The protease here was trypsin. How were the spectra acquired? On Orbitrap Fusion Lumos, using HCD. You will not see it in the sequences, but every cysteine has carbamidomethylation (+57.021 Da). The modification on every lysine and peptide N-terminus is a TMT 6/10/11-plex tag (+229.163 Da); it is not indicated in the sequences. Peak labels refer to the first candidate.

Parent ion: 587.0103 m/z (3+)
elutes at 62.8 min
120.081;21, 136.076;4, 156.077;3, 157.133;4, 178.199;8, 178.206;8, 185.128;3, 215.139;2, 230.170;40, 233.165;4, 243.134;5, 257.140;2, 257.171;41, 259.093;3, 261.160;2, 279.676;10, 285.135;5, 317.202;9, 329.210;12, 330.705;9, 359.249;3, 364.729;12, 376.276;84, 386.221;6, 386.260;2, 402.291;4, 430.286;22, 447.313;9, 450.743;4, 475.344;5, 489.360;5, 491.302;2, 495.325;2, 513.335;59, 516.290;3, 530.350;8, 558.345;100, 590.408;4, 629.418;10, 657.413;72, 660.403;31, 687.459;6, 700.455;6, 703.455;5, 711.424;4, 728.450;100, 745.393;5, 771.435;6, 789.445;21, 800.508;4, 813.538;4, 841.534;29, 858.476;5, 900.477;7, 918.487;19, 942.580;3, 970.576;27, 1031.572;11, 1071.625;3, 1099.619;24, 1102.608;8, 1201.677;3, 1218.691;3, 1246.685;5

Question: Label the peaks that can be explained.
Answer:
F immonium: 120.081
int AL-CO: 157.133
int AL: 185.128
int LE-CO: 215.139
whole tag: 230.170
int LE: 243.134
int FH-CO: 257.140
y2++: 257.171
int EE: 259.093
int FH: 285.135
b1: 317.202
y3++: 330.705
y1-NH3: 359.249
y1: 376.276
y4-H2O++: 386.221
a2: 402.291
b2: 430.286
y5-H2O++: 450.743
y2-H2O: 495.325
y2: 513.335
y6++: 516.290
a3: 530.350
b3: 558.345
a4: 629.418
b4: 657.413
y3: 660.403
a5: 700.455
b5-NH3: 711.424
b5: 728.450
y4-H2O: 771.435
y4: 789.445
a6: 813.538
b6: 841.534
y5-H2O: 900.477
y5: 918.487
a7: 942.580
b7: 970.576
y6: 1031.572
a8: 1071.625
b8: 1099.619
y7: 1102.608
y8: 1201.677
a9: 1218.691
b9: 1246.685

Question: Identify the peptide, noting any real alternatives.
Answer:
#1 SLQVALEEFHK (almost certain)